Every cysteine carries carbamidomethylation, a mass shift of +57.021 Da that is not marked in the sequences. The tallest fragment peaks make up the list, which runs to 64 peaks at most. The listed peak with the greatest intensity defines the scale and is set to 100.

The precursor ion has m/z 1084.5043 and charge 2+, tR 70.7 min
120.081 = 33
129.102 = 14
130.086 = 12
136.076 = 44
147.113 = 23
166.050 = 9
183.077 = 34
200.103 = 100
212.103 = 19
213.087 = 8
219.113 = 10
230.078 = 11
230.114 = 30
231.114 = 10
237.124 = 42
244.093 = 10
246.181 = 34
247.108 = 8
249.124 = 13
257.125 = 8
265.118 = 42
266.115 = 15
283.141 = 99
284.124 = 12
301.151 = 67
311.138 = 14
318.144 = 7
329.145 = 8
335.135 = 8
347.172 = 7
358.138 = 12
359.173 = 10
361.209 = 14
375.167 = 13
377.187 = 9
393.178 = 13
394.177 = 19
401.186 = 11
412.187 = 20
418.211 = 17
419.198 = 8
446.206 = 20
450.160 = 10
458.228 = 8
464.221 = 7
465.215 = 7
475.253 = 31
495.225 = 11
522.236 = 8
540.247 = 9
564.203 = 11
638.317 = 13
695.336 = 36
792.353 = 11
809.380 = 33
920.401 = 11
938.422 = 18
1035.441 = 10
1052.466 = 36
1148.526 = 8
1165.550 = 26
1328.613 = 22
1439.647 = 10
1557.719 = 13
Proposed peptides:
- AQTYFTQYLNENGYNDVK (confidence 0.99)
Modifications: none
Formula: C97H138N24O33
Calculated monoisotopic mass: 2166.9858 Da
Matched intensity: 86%
Cleavages seen: 14 of 17
Order not shown by the fragments: A1-Q2, Y4-F5, T6-Q7
Fragment ions:
| m/z | ion |
|---|---|
| 120.081 | Imm-F |
| 129.102 | y1-H2O |
| 130.086 | y1-NH3 |
| 136.076 | Imm-Y |
| 147.113 | y1 |
| 183.077 | b2-NH3 |
| 200.103 | b2 |
| 212.103 | int. QT-H2O |
| 230.078 | int. ND |
| 230.114 | int. QT |
| 231.114 | int. FT-H2O |
| 237.124 | int. TY-CO |
| 244.093 | int. NE |
| 246.181 | y2 |
| 247.108 | int. TY-H2O |
| 249.124 | int. FT |
| 265.118 | int. TY |
| 283.141 | b3-H2O |
| 284.124 | b3-NH3 |
| 301.151 | b3 |
| 311.138 | int. YF |
| 329.145 | int. NDV |
| 335.135 | int. NGY |
| 358.138 | int. NEN |
| 361.209 | y3 |
| 375.167 | int. QTY-H2O |
| 393.178 | int. QTY |
| 394.177 | int. TYF-H2O |
| 412.187 | int. TYF |
| 446.206 | b4-H2O |
| 450.160 | int. GYND |
| 458.228 | y4-NH3 |
| 475.253 | y4 |
| 540.247 | int. QTYF |
| 638.317 | y5 |
| 695.336 | y6 |
| 792.353 | y7-NH3 |
| 809.380 | y7 |
| 938.422 | y8 |
| 1035.441 | y9-NH3 |
| 1052.466 | y9 |
| 1148.526 | y10-NH3 |
| 1165.550 | y10 |
| 1328.613 | y11 |
| 1439.647 | y12-NH3 |
| 1557.719 | y13 |

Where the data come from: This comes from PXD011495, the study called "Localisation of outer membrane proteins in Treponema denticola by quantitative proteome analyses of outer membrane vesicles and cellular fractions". Source species: Treponema denticola ATCC 35405. Conditions of this sample: strain: ATCC 35405. Proteolysis: trypsin. The peptide ions were fragmented by HCD; the mass spectrometer was Q Exactive.